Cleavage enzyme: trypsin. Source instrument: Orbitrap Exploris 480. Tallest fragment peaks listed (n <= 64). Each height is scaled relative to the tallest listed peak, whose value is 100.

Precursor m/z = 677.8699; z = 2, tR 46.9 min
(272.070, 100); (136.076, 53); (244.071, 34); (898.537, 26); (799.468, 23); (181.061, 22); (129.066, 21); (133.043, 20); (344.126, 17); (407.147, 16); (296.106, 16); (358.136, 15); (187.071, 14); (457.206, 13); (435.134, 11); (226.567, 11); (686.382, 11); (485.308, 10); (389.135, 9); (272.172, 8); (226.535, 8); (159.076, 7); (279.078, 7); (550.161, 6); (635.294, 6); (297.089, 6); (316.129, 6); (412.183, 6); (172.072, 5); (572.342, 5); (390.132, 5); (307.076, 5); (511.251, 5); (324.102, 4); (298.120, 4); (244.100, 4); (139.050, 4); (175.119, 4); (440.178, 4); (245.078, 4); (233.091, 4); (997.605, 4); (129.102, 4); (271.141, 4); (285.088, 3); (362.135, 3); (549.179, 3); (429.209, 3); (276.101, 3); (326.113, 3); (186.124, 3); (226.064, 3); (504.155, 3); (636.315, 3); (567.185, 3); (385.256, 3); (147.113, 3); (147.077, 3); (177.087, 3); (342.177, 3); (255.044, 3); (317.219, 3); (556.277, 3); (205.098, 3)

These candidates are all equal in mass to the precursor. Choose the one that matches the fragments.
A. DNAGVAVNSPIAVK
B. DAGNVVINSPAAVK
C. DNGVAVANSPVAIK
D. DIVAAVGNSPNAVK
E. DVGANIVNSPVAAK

(B)

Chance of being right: 99%
Peak annotations:
129.10,y1-H2O
147.11,y1
159.08,a2
187.07,b2
271.14,int(GNV)
317.22,y3
342.18,int(AGNV)
358.14,b4
429.21,a5
440.18,b5-NH3
457.21,b5
485.31,y5
556.28,b6
572.34,y6
686.38,y7
799.47,y8
898.54,y9
997.61,y10